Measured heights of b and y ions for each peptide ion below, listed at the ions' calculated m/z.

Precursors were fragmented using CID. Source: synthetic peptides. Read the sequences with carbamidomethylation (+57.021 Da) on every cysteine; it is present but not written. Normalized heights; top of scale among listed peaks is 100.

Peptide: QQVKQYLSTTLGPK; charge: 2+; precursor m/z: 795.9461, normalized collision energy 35
731.917=100.00 [y(13)²⁺]  979.546=57.13 [y(9)]  1107.604=57.13 [y(10)]  667.888=28.56 [y(12)²⁺]  703.398=28.56 [y(7)]  816.483=28.56 [y(8)]  1235.699=28.56 [y(11)]

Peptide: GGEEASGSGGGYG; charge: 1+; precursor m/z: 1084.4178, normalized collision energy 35
1009.386=100.00 [b(12)]  641.253=25.93 [y(8)]  846.322=22.22 [b(11)]  554.221=18.52 [y(7)]  712.290=17.29 [y(9)]  789.301=9.88 [b(10)]  675.258=7.41 [b(8)]  732.279=6.17 [b(9)]
841.332=6.17 [y(10)]  497.199=3.70 [y(6)]  970.375=3.70 [y(11)]  444.173=2.47 [b(5)]  531.205=2.47 [b(6)]  588.226=2.47 [b(7)]  1027.396=1.23 [y(12)]

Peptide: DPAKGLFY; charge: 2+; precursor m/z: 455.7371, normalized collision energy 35
729.393=100.00 [b(7)]  182.081=52.00 [y(1)]  329.150=32.01 [y(2)]  582.325=26.00 [b(6)]  698.387=21.00 [y(6)]  349.697=16.00 [y(6)²⁺]  365.200=15.00 [b(7)²⁺]  398.224=13.00 [y(7)²⁺]
412.219=11.00 [b(4)]  213.087=10.00 [b(2)]  627.350=9.00 [y(5)]  284.124=8.00 [b(3)]  499.255=5.00 [y(4)]  442.234=3.00 [y(3)]  469.241=1.00 [b(5)]

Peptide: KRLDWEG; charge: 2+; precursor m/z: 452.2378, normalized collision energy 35
414.722=100.00 [b(6)²⁺]  513.314=68.99 [b(4)]  391.161=35.01 [y(3)]  699.394=21.00 [b(5)]  350.200=10.00 [b(5)²⁺]  285.203=6.00 [b(2)]  398.287=5.00 [b(3)]  205.082=4.00 [y(2)]
388.190=4.00 [y(6)²⁺]  775.373=4.00 [y(6)]  619.272=2.00 [y(5)]  828.436=1.00 [b(6)]

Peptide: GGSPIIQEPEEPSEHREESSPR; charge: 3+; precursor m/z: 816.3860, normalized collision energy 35
833.377=100.00 [y(14)²⁺]  961.927=72.61 [y(16)²⁺]  1018.469=62.79 [y(17)²⁺]  897.898=54.93 [y(15)²⁺]  655.808=19.61 [y(11)²⁺]  1123.538=11.77 [y(19)²⁺]  782.404=9.81 [b(8)]  1075.011=9.81 [y(18)²⁺]
525.303=7.85 [b(6)]  720.329=7.85 [y(12)²⁺]  412.219=5.88 [b(5)]  653.362=5.88 [b(7)]  499.244=3.92 [y(8)²⁺]  784.850=3.92 [y(13)²⁺]  1137.542=3.92 [b(11)]  446.236=1.96 [y(4)]

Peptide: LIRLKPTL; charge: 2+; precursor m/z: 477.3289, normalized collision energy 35
624.456=100.00 [b(5)]  420.787=71.00 [y(7)²⁺]  411.782=50.98 [b(7)²⁺]  330.202=35.01 [y(3)]  361.258=20.00 [b(6)²⁺]  383.277=12.00 [b(3)]  312.731=8.00 [b(5)²⁺]  233.150=6.00 [y(2)]
496.361=6.00 [b(4)]  727.482=6.00 [y(6)]  458.297=3.00 [y(4)]  571.381=3.00 [y(5)]  227.175=2.00 [b(2)]  822.556=2.00 [b(7)]  840.567=2.00 [y(7)]  364.245=1.00 [y(6)²⁺]
721.508=1.00 [b(6)]